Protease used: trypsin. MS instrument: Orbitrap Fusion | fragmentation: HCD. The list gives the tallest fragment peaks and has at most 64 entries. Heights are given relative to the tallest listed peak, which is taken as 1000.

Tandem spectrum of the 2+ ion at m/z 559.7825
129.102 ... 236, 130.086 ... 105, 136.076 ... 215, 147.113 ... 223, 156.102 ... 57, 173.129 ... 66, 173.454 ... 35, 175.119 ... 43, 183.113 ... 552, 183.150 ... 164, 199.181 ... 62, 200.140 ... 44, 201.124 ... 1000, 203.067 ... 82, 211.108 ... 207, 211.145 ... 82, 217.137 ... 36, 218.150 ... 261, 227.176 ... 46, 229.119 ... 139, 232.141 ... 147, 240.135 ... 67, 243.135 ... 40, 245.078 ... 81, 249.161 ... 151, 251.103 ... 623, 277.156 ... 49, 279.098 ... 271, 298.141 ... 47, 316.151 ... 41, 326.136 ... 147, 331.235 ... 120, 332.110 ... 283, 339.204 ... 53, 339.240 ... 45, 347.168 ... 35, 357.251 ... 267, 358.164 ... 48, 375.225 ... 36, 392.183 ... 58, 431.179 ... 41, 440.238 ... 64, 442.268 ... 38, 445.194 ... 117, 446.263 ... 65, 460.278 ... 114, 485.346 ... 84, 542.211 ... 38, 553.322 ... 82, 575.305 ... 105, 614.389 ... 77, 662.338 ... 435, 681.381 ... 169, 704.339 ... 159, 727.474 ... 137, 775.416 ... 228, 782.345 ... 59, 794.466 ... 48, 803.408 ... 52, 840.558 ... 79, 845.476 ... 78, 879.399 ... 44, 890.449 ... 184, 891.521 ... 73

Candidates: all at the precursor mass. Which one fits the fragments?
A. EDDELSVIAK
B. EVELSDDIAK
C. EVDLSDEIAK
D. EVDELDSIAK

Best fit: C

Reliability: 99%
Fragment ions:
mz,ion
129.102,y1-H2O+
130.086,y1-NH3+
147.113,y1+
200.140,y2-H2O+
201.124,a2+
211.108,b2-H2O+
218.150,y2+
229.119,b2+
316.151,a3+
326.136,b3-H2O+
331.235,y3+
332.110,internal SDE
358.164,internal DEI
431.179,internal DLSD
442.268,y4-H2O+
445.194,internal LSDE
460.278,y4+
575.305,y5+
662.338,y6+
775.416,y7+
890.449,y8+
Probably mixed in: DYLLEKPIK, 2+, precursor 559.83. Ions: b2+ 279.098, y3+ 357.251, b3+ 392.183, y4+ 485.346, y5+ 614.389, y6+ 727.474, y7+ 840.558